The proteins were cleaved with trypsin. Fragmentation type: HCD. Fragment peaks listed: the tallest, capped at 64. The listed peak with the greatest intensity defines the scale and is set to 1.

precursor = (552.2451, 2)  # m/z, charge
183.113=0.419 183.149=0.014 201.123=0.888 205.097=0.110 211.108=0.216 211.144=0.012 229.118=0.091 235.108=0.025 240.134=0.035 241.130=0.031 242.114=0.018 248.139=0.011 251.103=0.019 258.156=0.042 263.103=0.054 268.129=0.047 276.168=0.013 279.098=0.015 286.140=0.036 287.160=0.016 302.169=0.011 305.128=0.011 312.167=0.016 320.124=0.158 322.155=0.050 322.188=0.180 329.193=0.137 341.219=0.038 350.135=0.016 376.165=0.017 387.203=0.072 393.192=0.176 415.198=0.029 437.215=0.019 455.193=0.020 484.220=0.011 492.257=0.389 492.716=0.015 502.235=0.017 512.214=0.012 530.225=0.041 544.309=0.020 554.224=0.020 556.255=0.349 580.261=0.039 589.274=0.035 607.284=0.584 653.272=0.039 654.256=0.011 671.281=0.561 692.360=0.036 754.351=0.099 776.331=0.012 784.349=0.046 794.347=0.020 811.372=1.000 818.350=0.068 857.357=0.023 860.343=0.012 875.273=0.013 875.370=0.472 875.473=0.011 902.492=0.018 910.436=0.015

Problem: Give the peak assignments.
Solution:
201.123,a2
205.097,int GF
211.108,b2-H2O
229.118,b2
235.108,int YA
251.103,int DY-CO
258.156,y2-CH4SO
263.103,int FD
268.129,b3-H2O
279.098,int DY
286.140,b3
305.128,y2-NH3
320.124,int GFD
322.155,y2
329.193,y3-CH4SO
350.135,int DYA
376.165,y3-NH3
393.192,y3
415.198,b4-H2O
492.257,y4-CH4SO
530.225,b5-H2O
556.255,y4
607.284,y5-CH4SO
653.272,y5-H2O
654.256,y5-NH3
671.281,y5
754.351,y6-CH4SO
811.372,y7-CH4SO
818.350,y6
857.357,y7-H2O
875.370,y7
910.436,y8-CH4SO

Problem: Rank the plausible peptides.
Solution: EVGFDYAM[+15.9949]R
Certainty: secure

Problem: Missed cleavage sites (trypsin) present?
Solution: Zero missed sites.